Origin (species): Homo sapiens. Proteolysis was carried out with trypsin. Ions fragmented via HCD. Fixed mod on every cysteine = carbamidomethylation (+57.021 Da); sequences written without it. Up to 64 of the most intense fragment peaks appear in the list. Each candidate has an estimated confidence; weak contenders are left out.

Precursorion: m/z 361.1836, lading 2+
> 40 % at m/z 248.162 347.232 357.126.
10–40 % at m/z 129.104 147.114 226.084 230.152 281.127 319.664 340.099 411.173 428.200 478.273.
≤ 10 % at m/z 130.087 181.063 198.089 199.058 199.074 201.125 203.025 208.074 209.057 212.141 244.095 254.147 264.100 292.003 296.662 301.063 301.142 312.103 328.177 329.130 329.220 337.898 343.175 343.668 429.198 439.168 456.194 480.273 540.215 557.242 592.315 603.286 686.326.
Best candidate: ENMVTK - 99%
Formula: C29H52N8O11S; Theoretical neutral mass: 720.3476 Da; Bonds covered: 5 of 5; Protein match: Rho guanine nucleotide exchange factor 38 (ARHGEF38, Q9NXL2); Observed mass: 720.353 Da; Residues whose order the peaks leave open: none
Annotated peaks: 129.10 y1-H2O, 130.09 y1-NH3, 147.11 y1, 201.13 internal-VT, 226.08 b2-H2O, 230.15 y2-H2O, 244.10 b2, 248.16 y2, 296.66 y5(2+), 329.22 y3-H2O, 347.23 y3, 357.13 b3-H2O, 456.19 b4-H2O, 478.27 y4, 557.24 b5-H2O, 592.32 y5